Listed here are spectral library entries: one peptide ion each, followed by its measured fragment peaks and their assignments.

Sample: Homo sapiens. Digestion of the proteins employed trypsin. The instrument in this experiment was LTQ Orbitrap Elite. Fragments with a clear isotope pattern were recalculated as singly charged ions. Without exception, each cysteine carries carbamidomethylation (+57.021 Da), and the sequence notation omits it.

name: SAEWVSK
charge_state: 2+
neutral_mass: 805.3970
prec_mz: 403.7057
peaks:
110.071, 193
117.066, 152
129.019, 221
129.102, 493 <y1-18>
130.087, 148 <y1-17>
131.082, 999 <a2>
133.044, 120
139.002, 91
147.114, 342 <y1>
150.059, 114
150.485, 85
156.078, 251
157.014, 247
159.077, 404 <b2>
159.091, 92 <immonium W>
160.043, 122
170.061, 148
175.120, 166
178.054, 156
182.129, 184
183.114, 150
183.150, 131
185.059, 76
185.080, 373
185.165, 246
200.140, 162
201.124, 149
210.026, 138
234.145, 430 <y2>
235.119, 264
240.097, 125
248.164, 98
253.132, 370
259.156, 79
276.066, 86
288.205, 140
330.752, 98
333.214, 149 <y3>
349.708, 275
360.702, 128
374.698, 159
385.183, 120
390.636, 85
398.238, 360
423.225, 174
442.683, 124
465.772, 103
466.276, 103
519.296, 187 <y4>
575.304, 108
593.307, 118
630.321, 98 <y5-18>
648.333, 605 <y5>
719.373, 116 <y6>
748.392, 143
818.738, 89
884.505, 862
983.583, 739
Estimated probability: 99%

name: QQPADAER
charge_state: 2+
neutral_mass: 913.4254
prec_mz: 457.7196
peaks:
110.071, 19
128.082, 62
129.066, 119
141.103, 18 <internal PA-28>
146.092, 113
169.097, 14 <internal PA>
175.119, 67 <y1>
195.077, 19
211.119, 70
212.102, 41
223.071, 16
229.129, 11 <a2>
239.114, 113 <b2-18>
240.097, 114 <b2-17>
257.125, 61 <b2>
284.124, 19 <internal PAD>
292.129, 10
375.196, 138 <y3>
414.213, 14
439.711, 10
448.222, 14
490.225, 66 <y4>
522.228, 13 <b5-18>
561.262, 70 <y5>
597.282, 33
641.290, 22 <y6-17>
658.315, 999 <y6>
768.366, 28 <y7-18>
879.398, 44
896.422, 296
Estimated probability: 99%

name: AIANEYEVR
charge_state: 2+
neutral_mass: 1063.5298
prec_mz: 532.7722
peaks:
110.071, 445
120.081, 27
129.102, 26
136.076, 220 <immonium Y>
138.066, 36
147.112, 30
157.133, 818 <a2>
158.093, 41 <y1-17>
166.061, 28
173.128, 40
175.119, 135 <y1>
178.134, 27
179.093, 24
185.128, 303 <b2>
186.088, 33
195.087, 30
197.104, 100
201.123, 36
207.088, 39
208.071, 93
221.084, 26
223.129, 32
223.156, 510
225.098, 764
229.118, 56
235.144, 120
237.133, 42
239.095, 29
251.150, 834
256.166, 40 <b3>
272.171, 39
274.186, 80 <y2>
286.139, 91
306.154, 38
324.166, 285
333.173, 26
348.166, 26
349.170, 43
366.175, 56
367.179, 116
382.187, 26
395.202, 61
400.193, 44
403.229, 59 <y3>
435.273, 28
472.286, 68
490.288, 101
496.250, 40
514.246, 43
523.762, 31 <parent-18(2+)>
524.792, 75
550.298, 34
566.297, 194 <y4>
571.356, 66
664.338, 239
672.403, 201
695.333, 160 <y5>
743.441, 628
801.400, 999
809.375, 348 <y6>
842.508, 544
863.392, 71 <y7-17>
880.416, 963 <y7>
900.466, 85
Estimated probability: 99%

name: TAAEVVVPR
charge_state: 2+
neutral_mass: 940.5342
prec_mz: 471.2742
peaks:
120.080, 42
130.050, 60
130.069, 81
136.076, 151
143.082, 49 <internal AA>
145.097, 824 <a2>
147.076, 463
160.042, 68
173.092, 851 <b2>
175.119, 72 <y1>
176.021, 46
178.053, 101
185.165, 166
199.107, 52
200.080, 36
201.087, 279 <internal AE>
213.160, 483
226.120, 72 <b3-18>
237.121, 37
243.134, 83
244.130, 245 <b3>
245.095, 72
255.145, 126 <y2-17>
260.160, 924
272.171, 217 <y2>
278.052, 52
300.154, 56 <internal AEV>
326.242, 104
341.129, 75
341.178, 41
350.686, 39
359.233, 49
371.237, 228 <y3>
373.168, 172 <b4>
569.376, 864 <y5>
592.692, 36
594.971, 54
642.330, 44
651.347, 60
698.419, 530 <y6>
719.305, 39
769.455, 999 <y7>
840.487, 78 <y8>
Estimated probability: 99%

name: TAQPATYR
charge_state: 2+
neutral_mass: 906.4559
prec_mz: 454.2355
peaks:
110.071, 39
120.081, 38
129.103, 16
145.097, 245 <a2>
147.113, 11
156.078, 17
173.092, 158 <b2>
175.119, 51 <y1>
181.097, 11
183.077, 13
190.118, 32
191.119, 12
200.103, 33 <internal AQ>
203.104, 17
209.089, 25
210.026, 14
230.113, 30
246.127, 11
266.117, 17
301.152, 34 <b3>
315.181, 21
338.183, 50 <y2>
350.675, 14
381.176, 15 <b4-17>
411.240, 21
439.233, 44 <y3>
445.217, 11
482.287, 11
510.268, 82 <y4>
590.296, 30 <y5-17>
607.320, 999 <y5>
620.359, 15
678.427, 12
717.368, 322 <y6-18>
718.353, 75 <y6-17>
735.381, 131 <y6>
863.479, 12
Estimated probability: 99%